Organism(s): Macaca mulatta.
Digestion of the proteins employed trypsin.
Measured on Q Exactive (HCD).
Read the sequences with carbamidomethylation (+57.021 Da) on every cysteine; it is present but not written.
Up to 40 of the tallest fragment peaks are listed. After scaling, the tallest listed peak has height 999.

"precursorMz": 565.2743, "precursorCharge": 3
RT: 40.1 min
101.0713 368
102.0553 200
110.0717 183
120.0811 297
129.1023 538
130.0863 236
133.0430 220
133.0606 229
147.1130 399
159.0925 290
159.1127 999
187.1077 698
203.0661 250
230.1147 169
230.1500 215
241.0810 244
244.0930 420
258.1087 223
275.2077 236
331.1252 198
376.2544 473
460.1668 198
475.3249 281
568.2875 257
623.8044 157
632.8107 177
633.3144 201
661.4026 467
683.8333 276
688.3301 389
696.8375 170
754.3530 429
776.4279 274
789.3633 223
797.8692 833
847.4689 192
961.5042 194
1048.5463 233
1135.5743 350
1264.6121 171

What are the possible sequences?
VSDQESSNADWVTKK
Reliability: almost certain

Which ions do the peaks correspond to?
y1 at 147.1130, y2 at 275.2077, y3 at 376.2544, y4 at 475.3249, y5 at 661.4026, y6 at 776.4279, y7 at 847.4689, y8 at 961.5042, y9 at 1048.5463, y10 at 1135.5743, y10²⁺ at 568.2875, y11 at 1264.6121, y11²⁺ at 632.8107, y12²⁺ at 696.8375, y13²⁺ at 754.3530, y14²⁺ at 797.8692, b2 at 187.1077, y1-H2O at 129.1023, y1-NH3 at 130.0863, y11-H2O²⁺ at 623.8044, y12-NH3²⁺ at 688.3301, y14-NH3²⁺ at 789.3633, a2 at 159.1127, internal-SD at 203.0661, internal-QE-CO at 230.1147, internal-TK at 230.1500, internal-DQ at 244.0930, internal-QE at 258.1087, internal-SDQ at 331.1252, internal-SDQE at 460.1668, imm Q at 101.0713, imm E at 102.0553, imm W at 159.0925, y11²⁺ 13C at 633.3144

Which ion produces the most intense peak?
m/z 159.1127 is a2: the first 2 residues (VS), charge 1+, minus CO.